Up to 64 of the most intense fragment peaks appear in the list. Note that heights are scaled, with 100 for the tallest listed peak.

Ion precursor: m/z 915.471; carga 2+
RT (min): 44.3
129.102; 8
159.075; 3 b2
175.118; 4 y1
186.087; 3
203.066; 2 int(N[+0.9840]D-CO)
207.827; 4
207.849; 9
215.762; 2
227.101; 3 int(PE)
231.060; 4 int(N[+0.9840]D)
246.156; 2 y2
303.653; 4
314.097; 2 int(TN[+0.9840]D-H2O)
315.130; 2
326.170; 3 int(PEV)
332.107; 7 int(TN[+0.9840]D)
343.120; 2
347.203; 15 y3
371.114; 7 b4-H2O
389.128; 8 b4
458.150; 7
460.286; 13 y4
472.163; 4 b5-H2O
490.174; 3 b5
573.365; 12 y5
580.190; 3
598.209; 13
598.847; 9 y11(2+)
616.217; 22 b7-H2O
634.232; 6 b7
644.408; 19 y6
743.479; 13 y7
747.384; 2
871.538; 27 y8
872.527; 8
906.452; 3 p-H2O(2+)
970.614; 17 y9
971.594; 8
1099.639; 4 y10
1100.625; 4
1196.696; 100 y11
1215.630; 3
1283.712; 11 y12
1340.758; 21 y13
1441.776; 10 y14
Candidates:
1) GTN[+0.9840]DTGSPEVQVALLTAR	0.98
Modified residues: deamidation on N3; Matched intensity: 81%; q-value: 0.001; Source protein: Small ribosomal subunit protein uS15 (rpsO, A0A095G4H4); Order not shown by the fragments: G1-T2, N3-D4

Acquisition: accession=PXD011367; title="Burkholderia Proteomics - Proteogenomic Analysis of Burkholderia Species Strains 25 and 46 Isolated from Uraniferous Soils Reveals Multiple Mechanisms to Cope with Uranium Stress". The analysed material came from Burkholderia sp. H5.7(2011). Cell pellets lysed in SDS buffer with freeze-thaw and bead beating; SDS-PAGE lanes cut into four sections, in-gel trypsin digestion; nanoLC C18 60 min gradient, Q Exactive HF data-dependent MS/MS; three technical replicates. Sample conditions: strain: SRS-46; genome: SAMN08567954; material: cells; treatment: uranyl nitrate; dose: 1000 µM uranium; time: 1 day; medium: 4 M medium with 0.04% yeast extract. Digestion was done with trypsin.